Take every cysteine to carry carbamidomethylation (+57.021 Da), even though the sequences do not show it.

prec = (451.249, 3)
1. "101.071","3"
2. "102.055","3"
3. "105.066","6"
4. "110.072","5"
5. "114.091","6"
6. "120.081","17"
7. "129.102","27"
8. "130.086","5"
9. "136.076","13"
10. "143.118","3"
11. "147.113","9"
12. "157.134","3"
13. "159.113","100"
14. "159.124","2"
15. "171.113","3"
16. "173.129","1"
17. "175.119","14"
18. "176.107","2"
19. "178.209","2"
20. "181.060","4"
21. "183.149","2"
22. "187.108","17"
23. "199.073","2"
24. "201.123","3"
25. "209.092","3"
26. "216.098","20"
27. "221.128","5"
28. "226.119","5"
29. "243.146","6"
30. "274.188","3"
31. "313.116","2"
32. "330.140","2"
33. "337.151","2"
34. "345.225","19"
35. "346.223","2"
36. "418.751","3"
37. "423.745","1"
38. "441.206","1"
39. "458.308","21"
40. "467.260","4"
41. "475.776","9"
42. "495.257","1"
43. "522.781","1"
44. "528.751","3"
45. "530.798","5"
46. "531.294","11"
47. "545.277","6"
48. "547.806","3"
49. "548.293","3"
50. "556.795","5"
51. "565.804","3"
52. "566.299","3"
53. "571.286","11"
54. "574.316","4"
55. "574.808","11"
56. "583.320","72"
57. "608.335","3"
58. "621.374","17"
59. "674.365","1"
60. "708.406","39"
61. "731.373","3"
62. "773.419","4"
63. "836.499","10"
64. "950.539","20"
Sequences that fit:
1. SVSQNKSYLAVR | firm
Calculated mass: 1350.7256 Da | Termini: one end was not made by the enzyme | Order not fixed by the main ion series: S1-V2, S3-Q4
Peak annotations: 159.113 (a2), 583.320 (y10(2+)), 708.406 (y6), 458.308 (y4), 950.539 (y8), 216.098 (internal SQ), 345.225 (y3), 187.108 (b2), 621.374 (y5), 175.119 (y1), 136.076 (immonium Y), 574.808 (y10-NH3(2+)), 531.294 (y9-NH3(2+)), 836.499 (y7), 475.776 (y8(2+)), 243.146 (internal NK), 530.798 (y9-H2O(2+)), 574.316 (y10-H2O(2+)), 467.260 (y8-NH3(2+)), 101.071 (immonium Q), 274.188 (y2), 171.113 (internal AV), 143.118 (internal AV-CO), 731.373 (b7), 418.751 (y7(2+)), 330.140 (internal SQN), 346.223 (y3 13C), 495.257 (b9-H2O(2+))

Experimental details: Recorded for this sample: run type: standard; material: synthetic tryptic peptide pool. How were the spectra acquired? On Orbitrap Fusion ETD, using HCD. The peptides are synthetic standards.